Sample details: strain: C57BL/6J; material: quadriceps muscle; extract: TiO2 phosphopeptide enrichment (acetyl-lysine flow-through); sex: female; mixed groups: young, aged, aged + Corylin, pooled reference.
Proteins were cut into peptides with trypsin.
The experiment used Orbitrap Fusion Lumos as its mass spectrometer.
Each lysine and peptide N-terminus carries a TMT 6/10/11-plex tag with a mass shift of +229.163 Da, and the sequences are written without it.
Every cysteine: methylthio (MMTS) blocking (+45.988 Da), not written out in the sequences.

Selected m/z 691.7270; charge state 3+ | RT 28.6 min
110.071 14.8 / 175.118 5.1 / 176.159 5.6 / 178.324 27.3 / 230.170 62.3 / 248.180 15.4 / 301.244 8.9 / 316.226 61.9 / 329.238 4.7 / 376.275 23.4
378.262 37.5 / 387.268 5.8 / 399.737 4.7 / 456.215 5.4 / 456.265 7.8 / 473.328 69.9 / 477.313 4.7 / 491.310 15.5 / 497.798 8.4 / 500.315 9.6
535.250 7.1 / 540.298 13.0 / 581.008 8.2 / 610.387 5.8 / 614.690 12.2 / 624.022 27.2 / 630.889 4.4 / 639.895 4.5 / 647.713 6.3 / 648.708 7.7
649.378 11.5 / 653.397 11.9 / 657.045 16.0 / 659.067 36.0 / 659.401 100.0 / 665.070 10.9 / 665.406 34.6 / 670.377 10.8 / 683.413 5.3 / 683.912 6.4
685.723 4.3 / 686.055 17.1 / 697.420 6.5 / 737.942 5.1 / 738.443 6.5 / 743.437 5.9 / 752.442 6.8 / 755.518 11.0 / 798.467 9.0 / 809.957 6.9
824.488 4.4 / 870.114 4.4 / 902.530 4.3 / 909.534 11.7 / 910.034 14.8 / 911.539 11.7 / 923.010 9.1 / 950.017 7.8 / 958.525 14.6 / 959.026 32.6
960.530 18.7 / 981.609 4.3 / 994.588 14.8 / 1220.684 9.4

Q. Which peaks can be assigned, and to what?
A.
y1 376.275
y2 473.328
y3 610.387
y4 697.420
y5 798.467
y5^2 399.737
y7 994.588
y7^2 497.798
y9 1220.684
b1 329.238
b5^2 540.298
b3-H3PO4 755.518
b3-H3PO4^2 378.262
b5-H3PO4 981.609
b5-H3PO4^2 491.310
b8-H3PO4^2 639.895
b9-H3PO4^2 683.413
a1 301.244
precursor-H3PO4^3 659.067
precursor-H2O^3 685.723
precursor-NH3^3 686.055
immonium H 110.071
tag ion 230.170
b9-H3PO4^2 13C 683.912

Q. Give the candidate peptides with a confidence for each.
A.
#1 VKS(ph)PEPVTSHPK, probability 0.99

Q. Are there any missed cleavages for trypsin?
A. 1, on the C-terminal side of K2.

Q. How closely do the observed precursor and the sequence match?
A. From the calculated m/z, 691.7286, an error of -2.3 ppm follows.

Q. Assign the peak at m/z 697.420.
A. The ion y4 gives the peak at m/z 697.420; it corresponds to the last 4 residues (SHPK), charge 1+.